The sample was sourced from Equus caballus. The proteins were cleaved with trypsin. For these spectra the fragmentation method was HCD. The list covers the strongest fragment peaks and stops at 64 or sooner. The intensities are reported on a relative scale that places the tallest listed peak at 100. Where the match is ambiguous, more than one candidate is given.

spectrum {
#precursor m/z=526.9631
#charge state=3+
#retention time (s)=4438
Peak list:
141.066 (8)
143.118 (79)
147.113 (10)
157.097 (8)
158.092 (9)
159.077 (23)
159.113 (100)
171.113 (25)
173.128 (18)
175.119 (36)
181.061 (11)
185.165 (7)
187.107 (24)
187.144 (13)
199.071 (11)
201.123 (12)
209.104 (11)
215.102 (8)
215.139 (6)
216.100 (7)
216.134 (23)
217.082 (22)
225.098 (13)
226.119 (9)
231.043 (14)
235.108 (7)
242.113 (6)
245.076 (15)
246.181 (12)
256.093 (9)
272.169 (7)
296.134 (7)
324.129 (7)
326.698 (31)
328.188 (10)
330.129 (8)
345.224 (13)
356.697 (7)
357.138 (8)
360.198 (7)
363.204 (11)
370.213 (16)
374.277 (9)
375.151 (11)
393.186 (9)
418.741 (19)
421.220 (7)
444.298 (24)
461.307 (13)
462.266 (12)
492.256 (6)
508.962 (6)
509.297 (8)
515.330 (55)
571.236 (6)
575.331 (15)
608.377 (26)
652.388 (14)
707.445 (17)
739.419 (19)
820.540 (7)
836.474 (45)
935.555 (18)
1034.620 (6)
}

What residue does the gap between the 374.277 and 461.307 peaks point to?
Gap: 87.030 | Match: serine (S) | Residue mass: 87.032

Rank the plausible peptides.
AVTGTDVDIVFSKVK (99%)

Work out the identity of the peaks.
* 143.118 = a2
* 147.113 = y1
* 171.113 = b2
* 246.181 = y2
* 328.188 = VDI internal
* 330.129 = DVD internal
* 345.224 = y6-18^2+
* 363.204 = FSK internal
* 374.277 = y3
* 375.151 = TGTD internal
* 461.307 = y4
* 509.297 = y9-17^2+
* 575.331 = y10^2+
* 608.377 = y5
* 707.445 = y6
* 935.555 = y8
* 1034.620 = y9

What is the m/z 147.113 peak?
m/z 147.113 is identified as y1, representing the last residue (K), charge 1+.

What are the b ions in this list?
b2.

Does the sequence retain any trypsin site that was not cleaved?
Cleavage did not occur after K13; the total is 1.

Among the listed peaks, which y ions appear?
y1, y2, y3, y4, y5, y6, y8, y9 and y10.